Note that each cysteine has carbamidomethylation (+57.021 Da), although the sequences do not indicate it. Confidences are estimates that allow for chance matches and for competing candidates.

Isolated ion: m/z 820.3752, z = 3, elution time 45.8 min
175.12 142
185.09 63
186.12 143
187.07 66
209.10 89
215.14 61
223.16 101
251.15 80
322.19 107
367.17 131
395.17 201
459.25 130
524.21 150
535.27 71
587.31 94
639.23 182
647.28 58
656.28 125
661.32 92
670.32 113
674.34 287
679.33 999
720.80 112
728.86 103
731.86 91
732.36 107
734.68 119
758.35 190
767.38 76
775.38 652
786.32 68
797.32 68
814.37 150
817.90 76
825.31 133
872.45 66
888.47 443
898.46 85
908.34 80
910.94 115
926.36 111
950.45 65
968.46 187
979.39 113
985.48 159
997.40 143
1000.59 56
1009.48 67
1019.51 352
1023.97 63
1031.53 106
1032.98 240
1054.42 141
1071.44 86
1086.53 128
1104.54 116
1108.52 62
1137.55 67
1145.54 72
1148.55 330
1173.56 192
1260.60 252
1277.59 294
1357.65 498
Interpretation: ADAHEDWTAGKEEMLTSQHFR
Assignment confidence: 0.99
Other possibilities: nothing close
Modifications: none
Chemical formula: C105H155N31O36S
Theoretical neutral mass: 2458.0972 Da
Precursor error: +2.7 ppm
Intensity explained: 61%
Backbone bonds with an ion: 19 of 20
Order not fixed by the main ion series: A1-D2
Fragment assignments: y(1) = 175.12 | GK internal = 186.12 | b(2) = 187.07 | AH internal = 209.10 | LT internal = 215.14 | y(2) = 322.19 | a(4) = 367.17 | b(4) = 395.17 | y(3) = 459.25 | b(5) = 524.21 | y(4) = 587.31 | b(12)-H2O(2+) = 647.28 | b(12)(2+) = 656.28 | y(5) = 674.34 | b(13)(2+) = 720.80 | y(12)(2+) = 731.86 | y(12)(2+) M+1 = 732.36 | y(18)(3+) = 734.68 | y(6)-NH3 = 758.35 | y(13)(2+) = 767.38 | y(6) = 775.38 | b(14)(2+) = 786.32 | a(7) = 797.32 | prec-H2O(3+) = 814.37 | y(14)(2+) = 817.90 | b(7) = 825.31 | y(7) = 888.47 | y(15)(2+) = 910.94 | b(8) = 926.36 | y(16)(2+) = 968.46 | b(9)-H2O = 979.39 | b(9) = 997.40 | y(8) = 1019.51 | y(17)-H2O(2+) = 1023.97 | y(17)(2+) = 1032.98 | b(10) = 1054.42 | y(9) = 1148.55 | y(10) = 1277.59

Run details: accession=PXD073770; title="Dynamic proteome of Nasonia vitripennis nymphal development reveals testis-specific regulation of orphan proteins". Biological source: Nasonia vitripennis. Peptides were generated by digestion with trypsin. Analysis was carried out on Q Exactive HF.